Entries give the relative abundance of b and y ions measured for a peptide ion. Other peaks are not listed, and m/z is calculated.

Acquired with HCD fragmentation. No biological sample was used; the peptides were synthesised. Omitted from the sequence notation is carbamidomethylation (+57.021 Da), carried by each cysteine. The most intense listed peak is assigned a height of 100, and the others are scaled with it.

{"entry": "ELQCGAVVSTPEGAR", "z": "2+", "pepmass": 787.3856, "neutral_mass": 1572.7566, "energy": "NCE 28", "Mz": [175.12, 243.13, 303.18, 371.19, 432.22, 529.27, 531.22, 588.24, 602.29, 630.32, 659.28, 666.32, 717.35, 722.86, 758.35, 816.42, 857.42, 915.49, 944.45, 986.53, 1043.55, 1203.58, 1331.64], "intensity": [3, 5, 7, 14, 1, 44, 8, 3, 4, 25, 16, 14, 87, 2, 17, 100, 8, 62, 2, 18, 46, 45, 4], "assignment": ["y1", "b2", "y3", "b3", "y4", "y5", "b4", "b5", "y12 2+", "y6", "b6", "y13 2+", "y7", "y14 2+", "b7", "y8", "b8", "y9", "b9", "y10", "y11", "y12", "y13"]}

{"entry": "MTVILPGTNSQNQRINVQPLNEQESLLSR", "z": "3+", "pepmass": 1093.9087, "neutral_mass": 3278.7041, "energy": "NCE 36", "Mz": [175.12, 233.10, 262.15, 332.16, 375.24, 445.25, 488.32, 558.33, 575.35, 643.34, 704.39, 832.45, 948.52, 961.49, 1012.55, 1069.57, 1075.54, 1133.60, 1177.11, 1188.62, 1234.14, 1284.66, 1285.67, 1313.17, 1353.19, 1361.70, 1396.70, 1413.73, 1418.24, 1474.78, 1512.80, 1626.84, 1739.93], "intensity": [30, 41, 9, 76, 7, 30, 6, 2, 33, 4, 7, 20, 2, 9, 4, 7, 13, 4, 6, 6, 6, 4, 48, 9, 33, 100, 9, 7, 17, 6, 4, 6, 4], "assignment": ["y1", "b2", "y2", "b3", "y3", "b4", "y4", "b5", "y5", "y11 2+", "y6", "y7", "y16 2+", "y8", "y17 2+", "y18 2+", "y9", "y19 2+", "y20 2+", "y10", "y21 2+", "y22 2+", "y11", "y23 2+", "b24 2+", "y24 2+", "b25 2+", "y12", "y25 2+", "y26 2+", "y13", "y14", "y15"]}

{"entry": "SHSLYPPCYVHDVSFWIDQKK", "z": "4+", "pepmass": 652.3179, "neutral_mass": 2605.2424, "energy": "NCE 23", "Mz": [225.10, 409.23, 518.29, 588.28, 673.66, 701.86, 728.02, 794.72, 817.46, 821.87, 832.93, 895.40, 912.94, 961.47, 1009.99], "intensity": [67, 11, 22, 56, 100, 22, 22, 22, 11, 11, 11, 33, 11, 44, 56], "assignment": ["b2", "y6 2+", "y4", "b5", "y16 3+", "y11 2+", "y17 3+", "y19 3+", "y6", "b14 2+", "y13 2+", "b15 2+", "y14 2+", "y15 2+", "y16 2+"]}

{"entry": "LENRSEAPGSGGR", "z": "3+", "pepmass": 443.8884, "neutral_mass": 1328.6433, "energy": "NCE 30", "Mz": [175.12, 232.14, 243.13, 265.64, 289.16, 300.66, 301.16, 365.18, 365.68, 376.19, 400.70, 433.22, 530.27, 544.27, 601.31, 608.79, 729.35, 730.35, 800.39, 817.38, 954.46], "intensity": [4, 2, 9, 100, 8, 1, 3, 7, 2, 24, 3, 86, 91, 53, 9, 45, 57, 18, 57, 2, 1], "assignment": ["y1", "y2", "b2", "y6 2+", "y3", "b5 2+", "y7 2+", "b6 2+", "y8 2+", "y4", "b7 2+", "y5", "y6", "y11 2+", "y7", "y12 2+", "b6", "y8", "b7", "y9", "b9"]}

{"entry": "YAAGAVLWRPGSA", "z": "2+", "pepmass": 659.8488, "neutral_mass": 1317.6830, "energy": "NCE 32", "Mz": [235.11, 306.14, 331.16, 363.17, 434.20, 487.26, 533.27, 673.34, 786.43, 885.49, 956.53, 1013.55, 1084.59, 1085.59, 1155.63], "intensity": [97, 14, 27, 17, 21, 36, 11, 92, 100, 76, 22, 60, 67, 32, 13], "assignment": ["b2", "b3", "y4", "b4", "b5", "y5", "b6", "y6", "y7", "y8", "y9", "y10", "y11", "b10", "y12"]}

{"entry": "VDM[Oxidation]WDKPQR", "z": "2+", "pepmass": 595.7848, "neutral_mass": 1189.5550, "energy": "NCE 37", "Mz": [175.12, 215.10, 264.67, 303.18, 322.18, 362.14, 400.23, 415.22, 488.74, 528.33, 546.25, 643.35, 829.43, 976.47, 1091.49], "intensity": [29, 21, 2, 5, 2, 17, 89, 16, 18, 100, 17, 71, 51, 3, 3], "assignment": ["y1", "b2", "y4 2+", "y2", "y5 2+", "b3", "y3", "y6 2+", "y7 2+", "y4", "y8 2+", "y5", "y6", "y7", "y8"]}

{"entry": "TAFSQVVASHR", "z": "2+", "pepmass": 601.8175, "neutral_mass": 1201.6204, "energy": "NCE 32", "Mz": [173.09, 175.12, 312.18, 320.16, 398.72, 399.21, 407.19, 442.24, 470.25, 515.78, 535.25, 551.29, 569.32, 634.32, 668.38, 796.44, 883.47, 1030.54], "intensity": [39, 34, 7, 16, 4, 23, 7, 14, 52, 25, 5, 8, 100, 5, 77, 47, 90, 42], "assignment": ["b2", "y1", "y2", "b3", "y7 2+", "y3", "b4", "y8 2+", "y4", "y9 2+", "b5", "y10 2+", "y5", "b6", "y6", "y7", "y8", "y9"]}

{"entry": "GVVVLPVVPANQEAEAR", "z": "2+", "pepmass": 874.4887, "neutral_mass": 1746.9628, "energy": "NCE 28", "Mz": [157.10, 246.16, 256.17, 355.23, 446.24, 468.32, 493.24, 542.77, 565.37, 640.83, 664.44, 697.38, 763.51, 985.47, 1084.54, 1183.61, 1280.66, 1393.74, 1492.81], "intensity": [1, 1, 30, 41, 1, 18, 3, 3, 2, 17, 3, 7, 3, 39, 7, 3, 100, 8, 1], "assignment": ["b2", "y2", "b3", "b4", "y4", "b5", "y9 2+", "y10 2+", "b6", "y12 2+", "b7", "y13 2+", "b8", "y9", "y10", "y11", "y12", "y13", "y14"]}